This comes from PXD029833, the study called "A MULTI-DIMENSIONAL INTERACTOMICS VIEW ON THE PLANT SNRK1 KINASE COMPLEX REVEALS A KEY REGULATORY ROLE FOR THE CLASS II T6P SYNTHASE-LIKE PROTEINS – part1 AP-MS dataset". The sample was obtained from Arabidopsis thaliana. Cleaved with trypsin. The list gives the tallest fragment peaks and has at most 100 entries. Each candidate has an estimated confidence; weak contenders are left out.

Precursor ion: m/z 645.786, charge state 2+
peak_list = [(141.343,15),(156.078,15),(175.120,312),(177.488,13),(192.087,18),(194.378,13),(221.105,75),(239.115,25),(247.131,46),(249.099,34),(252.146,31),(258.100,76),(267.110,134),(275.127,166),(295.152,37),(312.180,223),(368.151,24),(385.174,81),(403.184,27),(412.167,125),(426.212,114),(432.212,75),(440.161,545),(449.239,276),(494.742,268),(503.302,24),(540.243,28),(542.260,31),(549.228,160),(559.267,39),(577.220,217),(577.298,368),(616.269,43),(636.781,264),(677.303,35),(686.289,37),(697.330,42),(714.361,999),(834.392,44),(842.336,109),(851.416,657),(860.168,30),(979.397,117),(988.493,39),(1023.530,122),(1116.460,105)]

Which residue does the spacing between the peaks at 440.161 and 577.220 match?
Gap 137.059: histidine (H), residue mass 137.059.

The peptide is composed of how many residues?
A total of 9 residues.

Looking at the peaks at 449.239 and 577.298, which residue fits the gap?
Peak-to-peak difference 128.059; matches glutamine (Q), residue mass 128.059.

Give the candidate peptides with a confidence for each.
- [Acetyl]-MEHHHQHHR (99%)

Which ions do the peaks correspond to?
y1: 175.12
int EH-CO: 239.12
int HH-CO: 247.13
int EH-H2O: 249.10
int EH: 267.11
int HH: 275.13
y2-NH3: 295.15
y2: 312.18
int HHQ: 403.18
a3: 412.17
y6^2: 426.21
y3-NH3: 432.21
b3: 440.16
y3: 449.24
y7^2: 494.74
int HHHQ: 540.24
a4: 549.23
y8^2: 559.27
b4: 577.22
y4: 577.30
p-H2O^2: 636.78
y5-NH3: 697.33
y5: 714.36
y6-NH3: 834.39
b6: 842.34
y6: 851.42
b7: 979.40
b8: 1116.46

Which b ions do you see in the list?
b3, b4, b6, b7 and b8.